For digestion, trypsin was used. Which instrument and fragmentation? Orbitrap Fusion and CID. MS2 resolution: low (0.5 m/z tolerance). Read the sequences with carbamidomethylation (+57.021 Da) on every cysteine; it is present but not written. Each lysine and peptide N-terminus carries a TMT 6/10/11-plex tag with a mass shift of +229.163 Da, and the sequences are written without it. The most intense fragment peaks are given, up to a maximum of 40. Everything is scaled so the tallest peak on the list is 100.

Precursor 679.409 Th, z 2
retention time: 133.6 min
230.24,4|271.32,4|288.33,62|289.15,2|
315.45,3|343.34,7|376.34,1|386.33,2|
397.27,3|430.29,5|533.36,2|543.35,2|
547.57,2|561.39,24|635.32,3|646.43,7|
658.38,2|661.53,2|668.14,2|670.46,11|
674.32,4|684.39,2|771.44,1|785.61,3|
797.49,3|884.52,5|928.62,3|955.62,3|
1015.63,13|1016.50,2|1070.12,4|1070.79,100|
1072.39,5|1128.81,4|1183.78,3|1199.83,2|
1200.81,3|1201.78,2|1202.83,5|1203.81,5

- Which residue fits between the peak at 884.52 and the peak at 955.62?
  It works out to 71.10, which fits alanine (A) (residue mass 71.04).

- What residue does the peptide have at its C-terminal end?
  Arginine [R].

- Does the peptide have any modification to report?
  None.

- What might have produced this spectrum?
  #1 LSMLPIADLR - almost certain, 99%

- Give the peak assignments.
  1070.79: b8, 288.33: y2, 561.39: b3, 1015.63: y9, 670.46: p-H2O^2, 646.43: a4, 343.34: b1, 884.52: b6, 430.29: b2, 674.32: b4, 271.32: y2-NH3, 955.62: b7, 1183.78: b9, 928.62: y8, 797.49: y7, 315.45: a1, 1016.50: y9 13C, 386.33: y3-NH3, 533.36: a3, 543.35: b3-H2O, 771.44: b5

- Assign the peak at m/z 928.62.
  For m/z 928.62, the assignment is y8: the last 8 residues (MLPIADLR), charge 1+.

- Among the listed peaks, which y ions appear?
  y2, y7, y8 and y9.